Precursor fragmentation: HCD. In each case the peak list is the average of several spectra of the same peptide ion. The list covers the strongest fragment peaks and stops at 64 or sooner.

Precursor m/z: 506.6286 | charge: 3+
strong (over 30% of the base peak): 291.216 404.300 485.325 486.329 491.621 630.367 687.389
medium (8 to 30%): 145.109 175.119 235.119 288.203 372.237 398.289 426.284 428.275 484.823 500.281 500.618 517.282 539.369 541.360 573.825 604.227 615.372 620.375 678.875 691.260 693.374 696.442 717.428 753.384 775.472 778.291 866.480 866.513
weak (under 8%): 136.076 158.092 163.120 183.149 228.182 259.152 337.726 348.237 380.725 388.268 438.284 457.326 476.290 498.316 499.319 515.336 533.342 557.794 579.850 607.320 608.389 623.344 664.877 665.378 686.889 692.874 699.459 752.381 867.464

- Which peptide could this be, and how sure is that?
  [+144.1021]-NLLC[+57.0215]RPSELK[+144.1021]
Confidence: 99%
Not ruled out: nothing close

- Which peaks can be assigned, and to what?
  [(291.216, "y1"), (485.325, "b3"), (630.367, "y9(2+)"), (404.300, "y2"), (717.428, "y5"), (145.109, "cleaved tag"), (573.825, "y8(2+)"), (517.282, "y7(2+)"), (620.375, "y4"), (372.237, "b2"), (557.794, "b8(2+)"), (259.152, "b1"), (533.342, "y3"), (515.336, "y3-18"), (457.326, "a3")]

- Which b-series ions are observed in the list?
  b1, b2, b3 and b8.

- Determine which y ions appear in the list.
  y1, y2, y3, y4, y5, y7, y8 and y9.

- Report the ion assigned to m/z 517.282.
  Identity of m/z 517.282: y7(2+) - the last 7 residues (CRPSELK), charge 2+.